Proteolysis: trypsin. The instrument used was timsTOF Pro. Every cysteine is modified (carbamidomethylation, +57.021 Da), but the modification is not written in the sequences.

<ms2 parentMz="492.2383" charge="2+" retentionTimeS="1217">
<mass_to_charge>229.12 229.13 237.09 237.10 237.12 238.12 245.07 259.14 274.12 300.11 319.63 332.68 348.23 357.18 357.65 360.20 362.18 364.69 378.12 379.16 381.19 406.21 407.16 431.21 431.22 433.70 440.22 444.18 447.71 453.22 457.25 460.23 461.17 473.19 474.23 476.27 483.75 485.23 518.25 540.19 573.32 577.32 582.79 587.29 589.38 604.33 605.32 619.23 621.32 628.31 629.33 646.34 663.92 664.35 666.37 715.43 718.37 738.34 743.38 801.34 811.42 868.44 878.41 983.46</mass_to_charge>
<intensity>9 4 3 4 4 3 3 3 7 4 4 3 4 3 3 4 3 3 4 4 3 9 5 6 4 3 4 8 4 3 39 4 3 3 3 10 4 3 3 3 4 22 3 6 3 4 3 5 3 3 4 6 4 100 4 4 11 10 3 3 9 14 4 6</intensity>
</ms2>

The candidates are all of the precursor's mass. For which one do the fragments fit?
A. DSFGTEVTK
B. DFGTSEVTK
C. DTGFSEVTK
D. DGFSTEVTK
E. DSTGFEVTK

D.

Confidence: 99%
Marked peaks: 229.12 (int(EV)); 332.68 (y6++); 406.21 (y7++); 407.16 (b4); 431.21 (int(TEVT)); 476.27 (y4); 577.32 (y5); 619.23 (b6-H2O); 646.34 (y6-H2O); 664.35 (y6); 811.42 (y7); 868.44 (y8); 983.46 (parent)